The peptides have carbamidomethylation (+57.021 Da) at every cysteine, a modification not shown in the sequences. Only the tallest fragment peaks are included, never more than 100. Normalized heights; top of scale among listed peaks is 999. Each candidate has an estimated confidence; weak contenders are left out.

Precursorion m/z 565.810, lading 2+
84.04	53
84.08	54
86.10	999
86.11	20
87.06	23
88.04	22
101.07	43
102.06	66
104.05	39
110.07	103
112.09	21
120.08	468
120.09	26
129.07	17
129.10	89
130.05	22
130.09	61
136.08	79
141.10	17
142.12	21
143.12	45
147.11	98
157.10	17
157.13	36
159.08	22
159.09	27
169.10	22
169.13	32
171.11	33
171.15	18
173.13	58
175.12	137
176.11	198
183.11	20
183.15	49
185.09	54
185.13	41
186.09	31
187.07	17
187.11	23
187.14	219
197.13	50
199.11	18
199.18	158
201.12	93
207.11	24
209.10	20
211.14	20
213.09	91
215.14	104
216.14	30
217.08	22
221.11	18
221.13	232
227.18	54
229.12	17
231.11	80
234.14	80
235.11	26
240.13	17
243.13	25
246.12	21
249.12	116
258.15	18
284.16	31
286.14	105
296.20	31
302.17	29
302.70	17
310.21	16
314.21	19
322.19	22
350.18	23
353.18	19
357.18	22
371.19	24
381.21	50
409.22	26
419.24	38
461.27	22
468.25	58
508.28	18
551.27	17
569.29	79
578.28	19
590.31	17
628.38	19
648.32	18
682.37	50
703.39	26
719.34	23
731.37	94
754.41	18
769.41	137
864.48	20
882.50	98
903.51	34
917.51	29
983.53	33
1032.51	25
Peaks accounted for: 147.11 y1 +K; 234.14 y2 +S; 381.21 y3 +F; 468.25 y4 +S; 569.29 y5 +T; 682.37 y6 +L; 769.41 y7 +S; 882.50 y8 +I; 983.53 y9 +T; 249.12 b2 +FT; 129.10 y1-H2O; 130.09 y1-NH3; 216.14 y2-H2O; 864.48 y8-H2O; 231.11 b2-H2O; 221.13 a2; 173.13 int IS-CO; 183.11 int IS-H2O; 187.14 int TI-CO; 197.13 int TI-H2O; 201.12 int IS; 207.11 int SF-CO; 215.14 int TI; 235.11 int SF; 284.16 int TIS-H2O; 296.20 int ISL-H2O; 302.17 int TIS; 314.21 int ISL; 84.08 imm(K-NH3); 86.10 imm(L/I); 120.08 imm(F)
Candidate peptides:
- FTISLTSFSK (prob. 99%)
Mods: none
Molecular formula: C53H83N11O16
Calculated mass: 1129.6019 Da
Bonds covered: 9 of 9
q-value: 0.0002
Source protein: DUF38 domain-containing protein (CELE_F10A3.17, A7LPJ5)
Location: 176-185
Species: Caenorhabditis elegans
Order not shown by the fragments: none

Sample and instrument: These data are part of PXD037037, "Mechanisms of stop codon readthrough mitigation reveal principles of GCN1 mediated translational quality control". Organisms in this study: Caenorhabditis elegans and Homo sapiens. Digestion enzyme: trypsin. Setup: Q Exactive HF, HCD.